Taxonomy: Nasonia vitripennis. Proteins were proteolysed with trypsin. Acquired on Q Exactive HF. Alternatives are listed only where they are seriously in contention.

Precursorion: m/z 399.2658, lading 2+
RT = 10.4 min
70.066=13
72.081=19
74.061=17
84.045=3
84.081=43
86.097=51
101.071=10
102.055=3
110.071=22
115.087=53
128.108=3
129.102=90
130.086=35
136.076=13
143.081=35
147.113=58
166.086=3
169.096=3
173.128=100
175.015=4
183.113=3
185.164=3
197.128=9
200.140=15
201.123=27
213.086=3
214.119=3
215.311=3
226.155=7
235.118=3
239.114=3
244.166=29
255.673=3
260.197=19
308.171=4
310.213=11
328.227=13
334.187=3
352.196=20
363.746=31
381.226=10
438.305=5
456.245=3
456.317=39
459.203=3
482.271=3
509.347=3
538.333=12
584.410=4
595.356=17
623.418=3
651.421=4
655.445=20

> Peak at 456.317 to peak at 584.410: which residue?
The gap comes to 128.093. The residue that fits is lysine (K), residue mass 128.095.

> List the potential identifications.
{"AAAKPVLK": "99%"}

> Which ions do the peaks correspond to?
70.066	immonium P
72.081	immonium V
84.081	immonium K-NH3
86.097	immonium L/I
115.087	a2
129.102	y1-H2O
130.086	y1-NH3
143.081	b2
147.113	y1
197.128	internal PV
200.140	internal AK
214.119	b3
226.155	internal KP
260.197	y2
310.213	internal PVL
328.227	y6++
363.746	y7++
438.305	y4-H2O
456.317	y4
538.333	b6
584.410	y5
623.418	a7
651.421	b7
655.445	y6

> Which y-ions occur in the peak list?
y1, y2, y4, y5, y6 and y7.

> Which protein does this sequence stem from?
Prefoldin subunit 2 (100113907, A0A7M7GB15), residues 7 to 14.

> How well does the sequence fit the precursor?
Theoretical m/z = 399.2658, thus error = 0.0 ppm.

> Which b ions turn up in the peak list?
b2, b3, b6 and b7.